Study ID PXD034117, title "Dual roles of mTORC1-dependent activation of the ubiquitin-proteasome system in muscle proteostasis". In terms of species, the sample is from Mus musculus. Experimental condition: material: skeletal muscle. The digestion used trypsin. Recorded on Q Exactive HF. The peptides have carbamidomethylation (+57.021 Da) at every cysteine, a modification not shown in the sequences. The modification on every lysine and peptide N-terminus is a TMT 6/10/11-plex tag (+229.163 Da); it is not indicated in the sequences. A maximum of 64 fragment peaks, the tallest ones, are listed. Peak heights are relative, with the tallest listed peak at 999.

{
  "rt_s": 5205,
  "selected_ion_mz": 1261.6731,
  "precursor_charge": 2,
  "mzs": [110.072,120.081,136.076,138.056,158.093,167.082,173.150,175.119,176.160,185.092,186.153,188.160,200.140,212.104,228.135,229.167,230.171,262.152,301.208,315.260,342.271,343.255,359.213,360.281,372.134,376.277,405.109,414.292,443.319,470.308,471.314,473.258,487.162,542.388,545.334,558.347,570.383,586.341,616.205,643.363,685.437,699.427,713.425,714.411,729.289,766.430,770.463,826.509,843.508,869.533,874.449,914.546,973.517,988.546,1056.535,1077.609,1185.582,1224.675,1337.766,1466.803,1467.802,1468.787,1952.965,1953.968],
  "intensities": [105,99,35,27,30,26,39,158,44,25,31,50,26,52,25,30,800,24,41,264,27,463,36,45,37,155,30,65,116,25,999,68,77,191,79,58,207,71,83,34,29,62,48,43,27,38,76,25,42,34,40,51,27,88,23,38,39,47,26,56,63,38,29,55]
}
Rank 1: IQVPNCDEIFYAGTGNLLLR [99%]
PTMs: only the fixed ones | Theoretical neutral mass: 2521.3202 Da | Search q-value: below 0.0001 | Source protein: Coatomer subunit alpha (Copa, Q8CIE6) | Organism: Mus musculus | Observed mass: 2521.332 Da
Interpreted peaks:
120.081	immonium F
136.076	immonium Y
158.093	y1-NH3+
175.119	y1+
200.140	int QV-CO
212.104	int PN
228.135	int QV
230.171	cleaved tag
315.260	a1+
343.255	b1+
372.134	int PNC
405.109	int CDE
443.319	a2+
471.314	b2+
487.162	int PNCD
542.388	a3+
570.383	b3+
616.205	int PNCDE
685.437	y6+
729.289	int PNCDEI
843.508	y8+
914.546	y9+
1056.535	b7+
1077.609	y10+
1185.582	b8+
1224.675	y11+
1337.766	y12+
1466.803	y13+
1467.802	y13+ isotope
1952.965	y17+
1953.968	y17+ isotope